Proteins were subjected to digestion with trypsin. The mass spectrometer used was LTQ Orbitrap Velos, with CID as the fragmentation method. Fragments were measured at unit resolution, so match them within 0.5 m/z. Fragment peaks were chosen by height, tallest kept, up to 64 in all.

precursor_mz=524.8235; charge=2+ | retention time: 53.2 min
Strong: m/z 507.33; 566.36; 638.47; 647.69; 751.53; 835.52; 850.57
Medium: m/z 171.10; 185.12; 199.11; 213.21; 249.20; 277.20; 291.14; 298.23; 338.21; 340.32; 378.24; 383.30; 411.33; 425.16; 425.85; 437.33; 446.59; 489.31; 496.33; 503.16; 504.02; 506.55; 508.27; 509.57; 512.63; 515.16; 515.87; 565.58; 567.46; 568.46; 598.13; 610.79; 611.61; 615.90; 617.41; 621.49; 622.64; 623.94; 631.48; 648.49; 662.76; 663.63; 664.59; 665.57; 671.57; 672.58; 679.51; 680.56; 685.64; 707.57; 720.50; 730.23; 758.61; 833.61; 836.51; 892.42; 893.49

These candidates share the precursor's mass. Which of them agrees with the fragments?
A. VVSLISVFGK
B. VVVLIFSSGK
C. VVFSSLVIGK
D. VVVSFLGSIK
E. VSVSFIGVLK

The answer is B.

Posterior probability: 99%
Labelled peaks: y8+ at 850.57; y6+ at 638.47; y7+ at 751.53; b4+ at 411.33; parent-H2O++ at 515.87; b2+ at 199.11; b6+ at 671.57; y4+ at 378.24; b3+ at 298.23; y8++ at 425.85; y3+ at 291.14; b7+ at 758.61; a4+ at 383.30; y6-NH3+ at 621.49